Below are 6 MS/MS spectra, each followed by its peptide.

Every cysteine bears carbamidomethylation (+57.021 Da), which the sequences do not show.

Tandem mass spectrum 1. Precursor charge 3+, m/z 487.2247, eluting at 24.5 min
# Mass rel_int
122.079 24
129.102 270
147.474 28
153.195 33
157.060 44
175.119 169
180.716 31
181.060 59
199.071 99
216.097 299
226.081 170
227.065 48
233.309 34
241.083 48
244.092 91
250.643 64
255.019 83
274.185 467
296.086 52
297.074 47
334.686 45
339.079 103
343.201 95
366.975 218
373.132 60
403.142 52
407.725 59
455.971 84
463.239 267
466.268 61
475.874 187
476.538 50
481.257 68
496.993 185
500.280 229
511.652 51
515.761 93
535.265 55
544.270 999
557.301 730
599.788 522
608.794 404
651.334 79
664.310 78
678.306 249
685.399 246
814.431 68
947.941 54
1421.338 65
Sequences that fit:
#1 NEEGSEEKGPEVR: confident, 99%
Marked peaks: y1+ (175.119), y2+ (274.185), y4+ (500.280), y4++ (250.643), y5+ (557.301), y6+ (685.399), y6++ (343.201), y7+ (814.431), y7++ (407.725), y9++ (515.761), y10++ (544.270), y11++ (608.794), b2+ (244.092), b3+ (373.132), y6-NH3++ (334.686), y8-H2O++ (463.239), y10-H2O++ (535.265), y11-H2O++ (599.788), y12-H2O++ (664.310), b2-H2O+ (226.081), b2-NH3+ (227.065), a2+ (216.097), internal EEGS (403.142)

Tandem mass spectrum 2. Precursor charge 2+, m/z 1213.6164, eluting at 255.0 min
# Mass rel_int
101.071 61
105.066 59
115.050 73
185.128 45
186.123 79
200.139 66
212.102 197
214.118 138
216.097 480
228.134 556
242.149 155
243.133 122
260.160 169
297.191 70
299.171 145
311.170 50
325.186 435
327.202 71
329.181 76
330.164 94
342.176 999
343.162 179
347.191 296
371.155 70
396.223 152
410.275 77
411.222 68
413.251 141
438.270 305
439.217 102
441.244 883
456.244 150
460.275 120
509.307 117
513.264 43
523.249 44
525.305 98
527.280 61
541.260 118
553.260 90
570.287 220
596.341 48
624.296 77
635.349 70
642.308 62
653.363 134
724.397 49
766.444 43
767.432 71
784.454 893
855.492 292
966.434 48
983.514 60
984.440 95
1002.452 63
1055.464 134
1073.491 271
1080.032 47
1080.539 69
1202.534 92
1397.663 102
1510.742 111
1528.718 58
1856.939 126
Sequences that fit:
#1 (carb)-ALNVEPDGTGLTCSLAPNIISQL: fairly confident, 90%
Marked peaks: y2+ (260.160), y3+ (347.191), y4+ (460.275), y7+ (784.454), y8+ (855.492), y18+ (1856.939), b1+ (115.050), b2+ (228.134), b3+ (342.176), b4+ (441.244), b5+ (570.287), y2-H2O+ (242.149), y2-NH3+ (243.133), y3-H2O+ (329.181), y3-NH3+ (330.164), y7-H2O+ (766.444), y7-NH3+ (767.432), b5-NH3+ (553.260), a2+ (200.139), a4+ (413.251), internal LA (185.128), internal NV-CO (186.123), internal PN (212.102), internal NV (214.118), internal SQ (216.097), internal PNI (325.186), internal LNV (327.202), internal NVE (343.162), internal PDGT (371.155), internal LAPN (396.223), internal PNII (438.270), internal LNVE (456.244), internal PNIIS (525.305), internal PDGTGL (541.260), internal PNIISQ (653.363), imm Q (101.071)

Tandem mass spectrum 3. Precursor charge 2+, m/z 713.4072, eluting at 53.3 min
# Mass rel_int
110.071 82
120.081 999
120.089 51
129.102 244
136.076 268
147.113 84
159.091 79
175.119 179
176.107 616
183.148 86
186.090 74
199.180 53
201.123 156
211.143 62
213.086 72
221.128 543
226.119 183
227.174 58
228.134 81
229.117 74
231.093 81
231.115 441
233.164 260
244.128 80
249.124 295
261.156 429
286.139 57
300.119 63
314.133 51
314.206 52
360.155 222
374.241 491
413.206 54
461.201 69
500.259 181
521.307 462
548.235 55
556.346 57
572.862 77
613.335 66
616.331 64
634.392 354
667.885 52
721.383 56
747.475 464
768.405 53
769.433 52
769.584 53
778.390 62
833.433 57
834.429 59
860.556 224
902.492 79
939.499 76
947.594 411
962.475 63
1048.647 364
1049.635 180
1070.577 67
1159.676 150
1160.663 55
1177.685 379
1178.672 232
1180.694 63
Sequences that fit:
#1 FTETSIILFLNK: confident, 99%
Marked peaks: y1+ (147.113), y2+ (261.156), y3+ (374.241), y4+ (521.307), y5+ (634.392), y6+ (747.475), y7+ (860.556), y8+ (947.594), y9+ (1048.647), y10+ (1177.685), b2+ (249.124), y1-H2O+ (129.102), y2-NH3+ (244.128), y10-H2O+ (1159.676), y10-NH3+ (1160.663), b2-H2O+ (231.115), b3-H2O+ (360.155), b4-H2O+ (461.201), b5-H2O+ (548.235), a2+ (221.128), internal II-CO (199.180), internal SI (201.123), internal II (227.174), internal LN (228.134), internal SII (314.206), imm F (120.081)

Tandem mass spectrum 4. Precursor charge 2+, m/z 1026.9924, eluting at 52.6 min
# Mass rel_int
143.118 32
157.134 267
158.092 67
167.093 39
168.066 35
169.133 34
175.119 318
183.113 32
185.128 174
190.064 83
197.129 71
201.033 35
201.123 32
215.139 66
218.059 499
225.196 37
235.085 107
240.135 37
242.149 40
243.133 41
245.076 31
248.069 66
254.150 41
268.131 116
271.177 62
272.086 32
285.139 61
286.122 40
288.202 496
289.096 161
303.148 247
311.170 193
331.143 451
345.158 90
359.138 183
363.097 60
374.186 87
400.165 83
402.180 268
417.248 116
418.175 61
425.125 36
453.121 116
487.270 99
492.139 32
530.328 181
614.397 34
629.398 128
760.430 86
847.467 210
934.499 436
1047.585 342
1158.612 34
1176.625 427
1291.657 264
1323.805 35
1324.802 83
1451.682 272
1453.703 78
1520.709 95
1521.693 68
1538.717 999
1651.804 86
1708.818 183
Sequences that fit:
#1 AICGISCDELSSMVLELR: confident, 99%
Marked peaks: y1+ (175.119), y2+ (288.202), y3+ (417.248), y4+ (530.328), y5+ (629.398), y6+ (760.430), y7+ (847.467), y8+ (934.499), y9+ (1047.585), y10+ (1176.625), y11+ (1291.657), y12+ (1451.682), y13+ (1538.717), y14+ (1651.804), y15+ (1708.818), b2+ (185.128), b3+ (345.158), b4+ (402.180), y1-NH3+ (158.092), y2-NH3+ (271.177), y10-H2O+ (1158.612), y13-H2O+ (1520.709), y13-NH3+ (1521.693), a2+ (157.134), a4+ (374.186), internal IS-H2O (183.113), internal CG-CO (190.064), internal IS (201.123), internal EL-CO (215.139), internal CG (218.059), internal EL (243.133), internal DE (245.076), internal SC (248.069), internal ICG (331.143), internal SCD (363.097), internal CGIS (418.175), internal SCDE (492.139)

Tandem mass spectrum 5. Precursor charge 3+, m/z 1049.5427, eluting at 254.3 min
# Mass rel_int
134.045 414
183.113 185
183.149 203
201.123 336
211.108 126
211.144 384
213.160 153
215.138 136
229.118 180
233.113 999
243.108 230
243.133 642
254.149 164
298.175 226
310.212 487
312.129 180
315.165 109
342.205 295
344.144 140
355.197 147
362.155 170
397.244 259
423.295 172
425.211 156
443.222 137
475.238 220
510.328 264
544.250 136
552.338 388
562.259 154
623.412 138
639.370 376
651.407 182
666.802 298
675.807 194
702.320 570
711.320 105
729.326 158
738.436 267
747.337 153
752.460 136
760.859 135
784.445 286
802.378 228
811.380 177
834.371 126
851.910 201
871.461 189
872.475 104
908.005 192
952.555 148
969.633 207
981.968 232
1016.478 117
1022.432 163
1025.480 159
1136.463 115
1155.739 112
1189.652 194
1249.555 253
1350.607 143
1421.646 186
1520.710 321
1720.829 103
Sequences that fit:
#1 GGLGGGYGGASGMGGITAVTVNQSLLSPLVLEVD: fairly confident, 90%
Marked peaks: y1+ (134.045), y2+ (233.113), y3+ (362.155), y4+ (475.238), y7+ (784.445), b7+ (562.259), b10+ (747.337), b11+ (834.371), b13+ (1022.432), b16+ (1249.555), b17+ (1350.607), b18+ (1421.646), b19+ (1520.710), b21+ (1720.829), y3-H2O+ (344.144), b7-H2O+ (544.250), b10-H2O+ (729.326), internal LSP (298.175), internal PLV (310.212), internal TVN (315.165), internal SPLV (397.244), internal PLVL (423.295), internal TVNQ (443.222), internal PLVLE (552.338), internal PLVLEV (651.407)

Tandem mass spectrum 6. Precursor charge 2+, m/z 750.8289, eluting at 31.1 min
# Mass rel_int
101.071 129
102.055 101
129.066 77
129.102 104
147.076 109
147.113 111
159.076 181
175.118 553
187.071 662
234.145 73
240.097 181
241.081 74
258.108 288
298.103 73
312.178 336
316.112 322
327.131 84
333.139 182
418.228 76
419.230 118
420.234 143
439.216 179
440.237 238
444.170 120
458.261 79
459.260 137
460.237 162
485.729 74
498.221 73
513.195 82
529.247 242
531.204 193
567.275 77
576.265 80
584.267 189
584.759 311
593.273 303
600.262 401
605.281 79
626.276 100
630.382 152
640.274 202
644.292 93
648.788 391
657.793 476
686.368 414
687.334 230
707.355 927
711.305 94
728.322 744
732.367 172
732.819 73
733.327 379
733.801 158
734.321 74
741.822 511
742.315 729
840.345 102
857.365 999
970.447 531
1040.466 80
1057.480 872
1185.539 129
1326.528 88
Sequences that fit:
#1 GEEQSLEQCQHR: confident, 99%
Marked peaks: y1+ (175.118), y2+ (312.178), y3+ (440.237), y4+ (600.262), y5+ (728.322), y6+ (857.365), y7+ (970.447), y7++ (485.729), y8+ (1057.480), y8++ (529.247), y9+ (1185.539), y9++ (593.273), y10++ (657.793), b2+ (187.071), b3+ (316.112), b4+ (444.170), b5+ (531.204), b6+ (644.292), b11+ (1326.528), y5-NH3+ (711.305), y6-NH3+ (840.345), y8-NH3+ (1040.466), y9-H2O++ (584.267), y9-NH3++ (584.759), y10-H2O++ (648.788), b3-H2O+ (298.103), b5-H2O+ (513.195), b6-H2O+ (626.276), a2+ (159.076), p-H2O++ (741.822), p-NH3++ (742.315), internal EQ-H2O (240.097), internal EQ (258.108), imm Q (101.071), imm E (102.055)

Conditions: The sample is from Homo sapiens. The fragmentation method was HCD.